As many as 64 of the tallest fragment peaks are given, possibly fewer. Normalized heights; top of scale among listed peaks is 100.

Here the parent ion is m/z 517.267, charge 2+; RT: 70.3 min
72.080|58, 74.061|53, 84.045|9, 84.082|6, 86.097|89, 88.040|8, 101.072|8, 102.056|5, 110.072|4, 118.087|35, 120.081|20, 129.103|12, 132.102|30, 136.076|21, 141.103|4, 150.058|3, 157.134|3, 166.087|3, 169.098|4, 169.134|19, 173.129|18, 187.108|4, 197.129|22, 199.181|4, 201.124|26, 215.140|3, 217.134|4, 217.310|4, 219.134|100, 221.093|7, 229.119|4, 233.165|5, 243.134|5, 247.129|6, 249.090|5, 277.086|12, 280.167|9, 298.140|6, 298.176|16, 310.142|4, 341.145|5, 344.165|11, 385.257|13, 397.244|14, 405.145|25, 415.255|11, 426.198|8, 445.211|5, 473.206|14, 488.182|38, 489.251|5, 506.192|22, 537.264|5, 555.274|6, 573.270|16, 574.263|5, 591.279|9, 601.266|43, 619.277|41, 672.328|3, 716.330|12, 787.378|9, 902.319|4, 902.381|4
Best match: M[+15.9949]EQTLPVTV
Confidence: 99%
Modifications: oxidation on M1; Calculated monoisotopic mass: 1032.5161 Da; Matched intensity: 70%; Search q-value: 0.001; Neutral mass: 1032.519 Da
Fragment assignments: 118.087 -> y1, 219.134 -> y2, 415.255 -> y4, 277.086 -> b2, 405.145 -> b3, 506.192 -> b4, 619.277 -> b5, 716.330 -> b6, 201.124 -> y2-H2O, 397.244 -> y4-H2O, 341.145 -> b3-CH4SO, 488.182 -> b4-H2O, 555.274 -> b5-CH4SO, 601.266 -> b5-H2O, 249.090 -> a2, 591.279 -> a5, 169.134 -> internal PV-CO, 197.129 -> internal PV, 215.140 -> internal TL, 280.167 -> internal PVT-H2O, 298.176 -> internal PVT, 72.080 -> V immonium, 74.061 -> T immonium, 84.045 -> E-H2O immonium, 86.097 -> L/I immonium, 101.072 -> Q immonium, 102.056 -> E immonium

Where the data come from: The sample is from Homo sapiens. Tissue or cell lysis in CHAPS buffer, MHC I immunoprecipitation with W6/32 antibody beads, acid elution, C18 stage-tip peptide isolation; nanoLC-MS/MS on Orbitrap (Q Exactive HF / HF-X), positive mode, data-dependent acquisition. Conditions of this sample: extract: MHC class I immunoprecipitated peptides. Which protease was used? None; the peptides were measured undigested.